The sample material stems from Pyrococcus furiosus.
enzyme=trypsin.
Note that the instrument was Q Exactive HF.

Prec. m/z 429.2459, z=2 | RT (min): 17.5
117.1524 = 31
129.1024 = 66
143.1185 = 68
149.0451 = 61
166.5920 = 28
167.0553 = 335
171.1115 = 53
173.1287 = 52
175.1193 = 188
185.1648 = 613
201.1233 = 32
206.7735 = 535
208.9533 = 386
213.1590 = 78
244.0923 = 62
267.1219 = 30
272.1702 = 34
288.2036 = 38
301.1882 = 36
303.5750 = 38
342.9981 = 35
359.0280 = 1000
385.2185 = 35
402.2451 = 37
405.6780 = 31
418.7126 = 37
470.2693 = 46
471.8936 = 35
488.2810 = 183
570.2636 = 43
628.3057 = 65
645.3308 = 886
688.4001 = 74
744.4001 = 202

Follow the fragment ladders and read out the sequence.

The precursor m/z of 429.2459 at charge 2+ translates to a neutral mass of 856.477 Da.

Start at 19.018 (water plus a proton) and follow the y series from the C-terminus:
y1 175.1193: +156.1015 = R
y2 288.2036: +113.0843 = L/I
y3 402.2451: +114.0415 = N
y5 645.3308: +243.0857 = possibly D + Q, or E + N, or G + W (order not shown)
y6 744.4001: +99.0693 = V
From the end of the y ladder to the whole peptide (MH+): 113.08 = L/I

Sequence with mass gaps: LV<gap 243.0857>NLR. Each L may be isoleucine.

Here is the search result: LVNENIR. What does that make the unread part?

243.0857: NE, 243.086 by calculation
Its calculated mass is 856.477 Da, and the precursor gives 856.477.

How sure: almost certain, 99%
Fragment annotation: 175.1193: y(1), 185.1648: a(2), 213.1590: b(2), 288.2036: y(2), 385.2185: y(3)-NH3, 402.2451: y(3), 628.3057: y(5)-NH3, 645.3308: y(5), 744.4001: y(6)